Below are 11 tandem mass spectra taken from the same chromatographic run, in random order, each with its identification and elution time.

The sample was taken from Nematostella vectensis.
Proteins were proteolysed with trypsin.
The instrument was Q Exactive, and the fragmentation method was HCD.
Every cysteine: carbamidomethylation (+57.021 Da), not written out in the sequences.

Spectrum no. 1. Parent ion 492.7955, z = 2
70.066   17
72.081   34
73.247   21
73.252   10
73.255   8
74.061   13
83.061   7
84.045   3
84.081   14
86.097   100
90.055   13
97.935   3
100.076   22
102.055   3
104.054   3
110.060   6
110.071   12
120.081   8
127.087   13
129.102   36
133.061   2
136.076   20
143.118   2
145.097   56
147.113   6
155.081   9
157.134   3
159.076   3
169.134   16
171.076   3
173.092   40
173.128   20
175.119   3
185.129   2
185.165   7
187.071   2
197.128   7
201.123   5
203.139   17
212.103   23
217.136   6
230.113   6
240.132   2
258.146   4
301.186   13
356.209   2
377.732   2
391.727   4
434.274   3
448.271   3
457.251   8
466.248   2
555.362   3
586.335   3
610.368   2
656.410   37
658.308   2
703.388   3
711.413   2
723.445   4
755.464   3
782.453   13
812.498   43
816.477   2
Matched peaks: [(90.055, "y1 +A"), (203.139, "y2 +I"), (555.362, "y5 +RPV"), (656.410, "y6 +T"), (812.498, "y8 +GV"), (173.092, "b2 +AT"), (230.113, "b3 +G"), (586.335, "b6 +VTR"), (782.453, "b8 +PV"), (391.727, "b8^2+"), (448.271, "b9^2+ +I"), (185.129, "y2-18"), (155.081, "b2-18"), (212.103, "b3-18"), (145.097, "a2"), (159.076, "int. TG"), (169.134, "int. PV-28"), (173.128, "int. VT-28"), (197.128, "int. PV"), (201.123, "int. VT"), (258.146, "int. TGV"), (70.066, "P immonium"), (72.081, "V immonium"), (74.061, "T immonium"), (86.097, "L/I immonium")]
Top candidate: ATGVTRPVIA (very high)
Elution time: 52.6 minutes

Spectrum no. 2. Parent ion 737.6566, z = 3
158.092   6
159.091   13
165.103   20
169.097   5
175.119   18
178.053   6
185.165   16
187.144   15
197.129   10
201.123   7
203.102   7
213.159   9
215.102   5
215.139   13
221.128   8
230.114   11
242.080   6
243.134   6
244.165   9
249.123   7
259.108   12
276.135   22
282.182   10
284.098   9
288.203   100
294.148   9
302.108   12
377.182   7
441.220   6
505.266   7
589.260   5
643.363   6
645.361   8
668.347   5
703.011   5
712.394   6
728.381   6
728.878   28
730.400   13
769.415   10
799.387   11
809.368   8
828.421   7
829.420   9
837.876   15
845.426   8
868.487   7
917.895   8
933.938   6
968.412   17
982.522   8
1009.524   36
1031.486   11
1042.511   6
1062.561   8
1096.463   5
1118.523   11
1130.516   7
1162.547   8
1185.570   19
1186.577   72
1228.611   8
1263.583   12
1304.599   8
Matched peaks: [(244.165, "y2 +PK"), (643.363, "y5 +GWR"), (730.400, "y6 +S"), (845.426, "y7 +D"), (1031.486, "y9 +GE"), (1118.523, "y10 +S"), (1304.599, "y11 +W"), (809.368, "y14^2+ +PTD"), (837.876, "y15^2+ +G"), (917.895, "y16^2+ +C"), (968.412, "y17^2+ +T"), (276.135, "b2 +FQ"), (377.182, "b3 +T"), (712.394, "y6-18"), (259.108, "b2-17"), (159.091, "W immonium")]
Top candidate: FQTCGPTDWSGEDSGWRPK (very high)
Elution time: 78.3 minutes

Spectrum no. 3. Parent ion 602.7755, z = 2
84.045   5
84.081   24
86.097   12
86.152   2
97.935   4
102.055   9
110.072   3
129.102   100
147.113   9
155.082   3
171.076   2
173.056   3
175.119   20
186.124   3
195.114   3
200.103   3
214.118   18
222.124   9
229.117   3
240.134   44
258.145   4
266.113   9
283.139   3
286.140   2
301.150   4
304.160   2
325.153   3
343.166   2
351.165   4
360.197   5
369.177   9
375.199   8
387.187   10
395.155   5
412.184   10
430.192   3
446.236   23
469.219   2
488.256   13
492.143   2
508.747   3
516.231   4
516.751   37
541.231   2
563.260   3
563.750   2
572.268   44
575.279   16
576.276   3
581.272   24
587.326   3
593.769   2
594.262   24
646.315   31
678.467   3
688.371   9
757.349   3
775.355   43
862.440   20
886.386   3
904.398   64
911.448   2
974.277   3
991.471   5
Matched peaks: [(175.119, "y1 +R"), (304.160, "y2 +E"), (375.199, "y3 +A"), (446.236, "y4 +A"), (575.279, "y5 +E"), (646.315, "y6 +A"), (775.355, "y7 +E"), (904.398, "y8 +E"), (516.751, "y9^2+ +K"), (173.056, "b1 +(+43.01)-E"), (301.150, "b2 +K"), (430.192, "b3 +E"), (757.349, "y7-18"), (886.386, "y8-18"), (283.139, "b2-18"), (412.184, "b3-18"), (541.231, "b4-18"), (593.769, "parent-18^2+"), (594.262, "parent-17^2+"), (369.177, "int. KEE-18"), (387.187, "int. KEE"), (84.045, "E-18 immonium"), (84.081, "K-17 immonium"), (102.055, "E immonium")]
Top candidate: (+43.01)-EKEEAEAAER (high)
Elution time: 46.8 minutes

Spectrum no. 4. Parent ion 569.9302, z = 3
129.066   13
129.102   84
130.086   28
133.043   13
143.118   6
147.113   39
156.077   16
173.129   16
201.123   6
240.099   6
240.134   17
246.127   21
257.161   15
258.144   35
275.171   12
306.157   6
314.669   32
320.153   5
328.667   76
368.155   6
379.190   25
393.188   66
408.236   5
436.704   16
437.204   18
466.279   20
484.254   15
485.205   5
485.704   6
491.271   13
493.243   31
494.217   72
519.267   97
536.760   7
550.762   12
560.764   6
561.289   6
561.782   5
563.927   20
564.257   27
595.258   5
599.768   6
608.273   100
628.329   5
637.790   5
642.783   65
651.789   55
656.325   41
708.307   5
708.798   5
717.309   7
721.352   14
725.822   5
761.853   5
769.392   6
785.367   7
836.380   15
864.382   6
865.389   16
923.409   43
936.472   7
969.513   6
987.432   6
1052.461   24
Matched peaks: [(147.113, "y1 +K"), (275.171, "y2 +Q"), (493.243, "y4 +SM"), (608.273, "y5 +D"), (721.352, "y6 +L"), (836.380, "y7 +D"), (923.409, "y8 +S"), (1052.461, "y9 +E"), (595.258, "y10^2+ +H"), (519.267, "b4"), (656.325, "b5 +H"), (328.667, "b5^2+"), (785.367, "b6 +E"), (393.188, "b6^2+"), (436.704, "b7^2+ +S"), (987.432, "b8 +D"), (494.217, "b8^2+"), (550.762, "b9^2+ +L"), (651.789, "b11^2+ +DS"), (717.309, "b12^2+ +M"), (129.102, "y1-18"), (130.086, "y1-17"), (257.161, "y2-18"), (258.144, "y2-17"), (320.153, "b5-17^2+"), (485.704, "b8-17^2+"), (642.783, "b11-18^2+"), (708.307, "b12-18^2+"), (708.798, "b12-17^2+"), (491.271, "a4"), (628.329, "a5"), (563.927, "parent-18^3+"), (564.257, "parent-17^3+"), (437.204, "b7^2+ isotope")]
Top candidate: RAYQHESDLDSMQK (very high)
Elution time: 47.3 minutes

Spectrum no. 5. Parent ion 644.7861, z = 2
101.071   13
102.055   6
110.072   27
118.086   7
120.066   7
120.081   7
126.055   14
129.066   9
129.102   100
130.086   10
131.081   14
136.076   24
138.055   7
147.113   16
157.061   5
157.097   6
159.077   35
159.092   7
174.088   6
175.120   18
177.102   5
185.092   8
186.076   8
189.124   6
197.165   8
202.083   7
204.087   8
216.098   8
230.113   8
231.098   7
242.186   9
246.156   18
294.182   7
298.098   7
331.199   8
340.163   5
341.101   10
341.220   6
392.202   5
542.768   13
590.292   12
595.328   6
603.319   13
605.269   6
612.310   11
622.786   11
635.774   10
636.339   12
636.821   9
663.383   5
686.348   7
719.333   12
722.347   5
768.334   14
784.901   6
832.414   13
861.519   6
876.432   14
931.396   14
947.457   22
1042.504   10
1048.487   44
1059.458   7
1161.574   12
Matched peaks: [(147.113, "y1 +K"), (331.199, "y3 +PS"), (605.269, "y5 +CN"), (768.334, "y6 +Y"), (931.396, "y7 +Y"), (1059.458, "y9 +GA"), (159.077, "b2 +TG"), (230.113, "b3 +A"), (129.102, "y1-18"), (130.086, "y1-17"), (340.163, "b5-18"), (131.081, "a2"), (635.774, "parent-18^2+"), (136.076, "Y immonium")]
Top candidate: TGAGAYYCNPSK (very high)
Elution time: 49.9 minutes

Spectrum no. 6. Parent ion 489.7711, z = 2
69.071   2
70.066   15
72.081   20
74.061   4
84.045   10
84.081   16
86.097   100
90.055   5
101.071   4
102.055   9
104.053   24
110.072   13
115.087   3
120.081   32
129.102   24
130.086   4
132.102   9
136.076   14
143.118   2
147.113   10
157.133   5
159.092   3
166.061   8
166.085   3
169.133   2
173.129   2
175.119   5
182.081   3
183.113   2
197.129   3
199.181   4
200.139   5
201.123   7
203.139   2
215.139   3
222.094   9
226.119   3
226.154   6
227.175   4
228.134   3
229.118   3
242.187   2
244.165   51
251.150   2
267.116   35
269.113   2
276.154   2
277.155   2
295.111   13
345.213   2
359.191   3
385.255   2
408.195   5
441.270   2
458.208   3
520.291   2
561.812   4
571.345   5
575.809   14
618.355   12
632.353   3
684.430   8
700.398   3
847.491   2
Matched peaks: [(147.113, "y1 +K"), (244.165, "y2 +P"), (359.191, "y3 +D"), (571.345, "y5 +LV"), (684.430, "y6 +L"), (847.491, "y7 +Y"), (295.111, "b2 +MY"), (408.195, "b3 +L"), (129.102, "y1-18"), (130.086, "y1-17"), (226.154, "y2-18"), (267.116, "a2"), (199.181, "int. LL-28"), (227.175, "int. LL"), (277.155, "int. YL"), (441.270, "int. LLVD"), (70.066, "P immonium"), (72.081, "V immonium"), (84.081, "K-17 immonium"), (86.097, "L/I immonium"), (104.053, "M immonium"), (136.076, "Y immonium")]
Top candidate: MYLLVDPK (very high)
Elution time: 82.0 minutes

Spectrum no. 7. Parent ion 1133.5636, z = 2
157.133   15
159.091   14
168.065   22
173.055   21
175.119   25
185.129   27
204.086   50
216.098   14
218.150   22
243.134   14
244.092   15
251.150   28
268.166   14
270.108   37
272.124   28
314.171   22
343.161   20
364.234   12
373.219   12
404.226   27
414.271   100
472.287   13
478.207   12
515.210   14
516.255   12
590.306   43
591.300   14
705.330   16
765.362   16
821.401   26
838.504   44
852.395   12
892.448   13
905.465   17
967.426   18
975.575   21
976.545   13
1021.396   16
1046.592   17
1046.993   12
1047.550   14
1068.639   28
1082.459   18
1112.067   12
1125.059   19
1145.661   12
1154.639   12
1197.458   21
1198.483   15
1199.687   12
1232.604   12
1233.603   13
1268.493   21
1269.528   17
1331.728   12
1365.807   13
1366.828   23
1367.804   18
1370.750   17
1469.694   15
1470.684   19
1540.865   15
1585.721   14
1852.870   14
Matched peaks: [(218.150, "y2 +AK"), (414.271, "y4 +PV"), (838.504, "y8"), (975.575, "y9 +H"), (1046.592, "y10 +A"), (1145.661, "y11 +V"), (1331.728, "y12 +W"), (1047.550, "y20^2+"), (173.055, "b1 +(+43.01)-E"), (272.124, "b2 +V"), (343.161, "b3 +A"), (515.210, "b5 +DG"), (1852.870, "b17"), (1125.059, "parent-17^2+"), (244.092, "int. ADG"), (268.166, "int. PVA"), (159.091, "W immonium")]
Top candidate: (+43.01)-EVADGFDGTWVAHPDLVPVAK (high)
Elution time: 119.4 minutes

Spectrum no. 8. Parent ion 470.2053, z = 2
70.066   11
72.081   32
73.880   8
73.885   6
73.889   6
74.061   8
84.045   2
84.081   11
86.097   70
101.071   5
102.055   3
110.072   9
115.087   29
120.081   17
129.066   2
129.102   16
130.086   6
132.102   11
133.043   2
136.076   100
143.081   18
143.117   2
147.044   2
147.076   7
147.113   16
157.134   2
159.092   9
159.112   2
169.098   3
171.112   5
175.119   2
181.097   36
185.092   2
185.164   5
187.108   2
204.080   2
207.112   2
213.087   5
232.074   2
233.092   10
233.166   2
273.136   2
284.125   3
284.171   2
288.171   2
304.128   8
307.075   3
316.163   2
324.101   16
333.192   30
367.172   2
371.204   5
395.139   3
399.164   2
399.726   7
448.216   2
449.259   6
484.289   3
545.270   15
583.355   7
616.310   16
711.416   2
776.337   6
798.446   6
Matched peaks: [(147.113, "y1 +K"), (333.192, "y2 +W"), (448.216, "y3 +D"), (545.270, "y4 +P"), (273.136, "y4^2+"), (616.310, "y5 +A"), (776.337, "y6 +C"), (324.101, "b2 +YC"), (395.139, "b3 +A"), (129.102, "y1-18"), (130.086, "y1-17"), (316.163, "y2-17"), (284.125, "int. APD"), (399.164, "int. PDW"), (70.066, "P immonium"), (84.081, "K-17 immonium"), (133.043, "C(cam) immonium"), (136.076, "Y immonium"), (159.092, "W immonium")]
Top candidate: YCAPDWK (very high)
Elution time: 56.8 minutes

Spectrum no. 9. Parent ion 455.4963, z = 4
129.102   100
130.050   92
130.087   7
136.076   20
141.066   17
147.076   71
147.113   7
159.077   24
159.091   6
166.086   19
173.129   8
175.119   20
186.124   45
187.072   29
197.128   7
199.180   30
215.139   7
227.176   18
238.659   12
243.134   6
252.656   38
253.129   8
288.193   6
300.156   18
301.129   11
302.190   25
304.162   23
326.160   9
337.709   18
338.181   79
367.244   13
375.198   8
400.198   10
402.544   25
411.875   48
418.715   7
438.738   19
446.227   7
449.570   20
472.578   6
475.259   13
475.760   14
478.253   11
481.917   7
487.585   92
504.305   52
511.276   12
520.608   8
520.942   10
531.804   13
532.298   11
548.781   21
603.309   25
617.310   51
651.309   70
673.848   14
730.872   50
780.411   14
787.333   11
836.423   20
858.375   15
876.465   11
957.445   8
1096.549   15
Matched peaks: [(147.076, "y1 +Q"), (367.244, "b3 +RPI"), (504.305, "b4 +H"), (252.656, "b4^2+"), (302.190, "b5^2+ +V"), (337.709, "b6^2+ +A"), (876.465, "b8 +SD"), (438.738, "b8^2+"), (1096.549, "b10 +YG"), (548.781, "b10^2+"), (617.310, "b11^2+ +H"), (411.875, "b11^3+"), (673.848, "b12^2+ +L"), (449.570, "b12^3+"), (730.872, "b13^2+ +N"), (487.585, "b13^3+"), (780.411, "b14^2+ +V"), (520.608, "b14^3+"), (130.050, "y1-17"), (243.134, "y2-17"), (175.119, "b3-18^2+"), (141.066, "int. AS-18"), (159.077, "int. AS"), (136.076, "Y immonium"), (520.942, "b14^3+ isotope")]
Top candidate: RPIHVASDYGHLNVIQ (very high)
Elution time: 62.9 minutes

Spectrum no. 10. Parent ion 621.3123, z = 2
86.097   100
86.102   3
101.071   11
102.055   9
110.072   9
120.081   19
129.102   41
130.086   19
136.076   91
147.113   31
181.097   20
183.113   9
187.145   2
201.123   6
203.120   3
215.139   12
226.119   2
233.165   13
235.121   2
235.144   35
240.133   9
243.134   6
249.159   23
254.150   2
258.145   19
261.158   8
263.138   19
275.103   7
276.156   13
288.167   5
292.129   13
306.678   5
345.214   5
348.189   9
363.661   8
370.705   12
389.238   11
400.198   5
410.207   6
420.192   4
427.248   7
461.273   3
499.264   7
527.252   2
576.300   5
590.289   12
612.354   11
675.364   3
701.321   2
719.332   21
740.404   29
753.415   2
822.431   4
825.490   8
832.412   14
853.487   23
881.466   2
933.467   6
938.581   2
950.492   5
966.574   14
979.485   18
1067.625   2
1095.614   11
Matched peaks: [(147.113, "y1 +K"), (261.158, "y2 +N"), (348.189, "y3 +S"), (461.273, "y4 +I"), (576.300, "y5 +D"), (675.364, "y6 +V"), (822.431, "y7 +F"), (950.492, "y8 +Q"), (292.129, "b2 +YQ"), (420.192, "b3 +Q"), (129.102, "y1-18"), (130.086, "y1-17"), (933.467, "y8-17"), (275.103, "b2-17"), (86.097, "L/I immonium"), (101.071, "Q immonium"), (120.081, "F immonium"), (136.076, "Y immonium")]
Top candidate: YQQFVDISNK (very high)
Elution time: 67.0 minutes

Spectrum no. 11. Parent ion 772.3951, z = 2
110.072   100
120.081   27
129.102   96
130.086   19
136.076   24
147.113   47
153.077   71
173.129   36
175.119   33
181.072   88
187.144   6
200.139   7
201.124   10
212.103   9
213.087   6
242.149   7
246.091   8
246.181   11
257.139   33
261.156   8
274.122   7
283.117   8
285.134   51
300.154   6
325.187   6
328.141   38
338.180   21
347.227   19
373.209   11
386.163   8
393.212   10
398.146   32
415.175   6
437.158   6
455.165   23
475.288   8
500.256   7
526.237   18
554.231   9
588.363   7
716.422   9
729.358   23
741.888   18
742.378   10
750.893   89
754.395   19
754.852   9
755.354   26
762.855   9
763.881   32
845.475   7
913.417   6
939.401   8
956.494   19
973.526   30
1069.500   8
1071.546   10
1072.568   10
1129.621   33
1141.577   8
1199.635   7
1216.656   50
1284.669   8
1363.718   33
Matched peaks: [(147.113, "y1 +K"), (246.181, "y2 +V"), (347.227, "y3 +T"), (475.288, "y4 +Q"), (588.363, "y5 +L"), (716.422, "y6 +Q"), (845.475, "y7 +E"), (973.526, "y8 +Q"), (1129.621, "y10 +GV"), (1216.656, "y11 +S"), (1363.718, "y12 +F"), (181.072, "b1 +(+43.01)-H"), (328.141, "b2 +F"), (415.175, "b3 +S"), (1069.500, "b9"), (129.102, "y1-18"), (130.086, "y1-17"), (956.494, "y8-17"), (1199.635, "y11-17"), (939.401, "b8-17"), (153.077, "a1"), (763.881, "parent-17^2+"), (173.129, "int. TV-28"), (201.124, "int. TV"), (242.149, "int. QL"), (110.072, "H immonium"), (120.081, "F immonium")]
Top candidate: (+43.01)-HFSGVQEQLQTVK (high)
Elution time: 73.2 minutes